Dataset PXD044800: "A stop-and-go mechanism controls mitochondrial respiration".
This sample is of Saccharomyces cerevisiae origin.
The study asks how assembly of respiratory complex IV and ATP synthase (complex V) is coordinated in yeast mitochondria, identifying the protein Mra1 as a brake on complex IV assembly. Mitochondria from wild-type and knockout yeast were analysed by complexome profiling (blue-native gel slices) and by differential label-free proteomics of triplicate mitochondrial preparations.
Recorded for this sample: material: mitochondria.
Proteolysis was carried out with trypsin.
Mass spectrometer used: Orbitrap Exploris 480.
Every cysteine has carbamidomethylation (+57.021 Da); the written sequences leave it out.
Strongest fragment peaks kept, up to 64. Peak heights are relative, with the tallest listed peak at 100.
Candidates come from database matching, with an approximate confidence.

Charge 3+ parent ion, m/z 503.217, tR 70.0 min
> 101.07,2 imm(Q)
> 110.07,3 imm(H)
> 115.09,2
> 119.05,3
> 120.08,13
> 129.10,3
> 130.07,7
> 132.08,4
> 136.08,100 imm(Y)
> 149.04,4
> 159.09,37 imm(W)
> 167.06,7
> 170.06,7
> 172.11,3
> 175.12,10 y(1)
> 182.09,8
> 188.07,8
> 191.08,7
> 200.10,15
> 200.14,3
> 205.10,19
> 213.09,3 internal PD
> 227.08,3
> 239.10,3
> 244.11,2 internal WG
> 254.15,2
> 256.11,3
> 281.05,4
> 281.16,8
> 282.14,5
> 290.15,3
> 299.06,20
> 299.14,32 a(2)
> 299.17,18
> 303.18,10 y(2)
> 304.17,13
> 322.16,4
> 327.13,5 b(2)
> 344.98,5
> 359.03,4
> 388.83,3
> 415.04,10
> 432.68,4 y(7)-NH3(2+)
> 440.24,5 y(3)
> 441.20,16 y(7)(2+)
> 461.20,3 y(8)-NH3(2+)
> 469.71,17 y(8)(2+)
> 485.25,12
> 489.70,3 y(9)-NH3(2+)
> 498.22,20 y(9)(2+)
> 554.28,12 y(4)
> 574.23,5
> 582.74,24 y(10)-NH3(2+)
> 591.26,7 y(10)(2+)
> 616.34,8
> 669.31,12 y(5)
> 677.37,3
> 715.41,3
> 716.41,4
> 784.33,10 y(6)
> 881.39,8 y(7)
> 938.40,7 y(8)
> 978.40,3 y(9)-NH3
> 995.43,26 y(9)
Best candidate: YYWGGPDDNHQR (confidence 0.99)
PTMs: none; Formula: C67H86N20O21; Theoretical neutral mass: 1506.6276 Da; Matched intensity: 60%; Bond coverage: 10 of 11; Protein's organism: Saccharomyces cerevisiae; Measured neutral mass: 1506.629 Da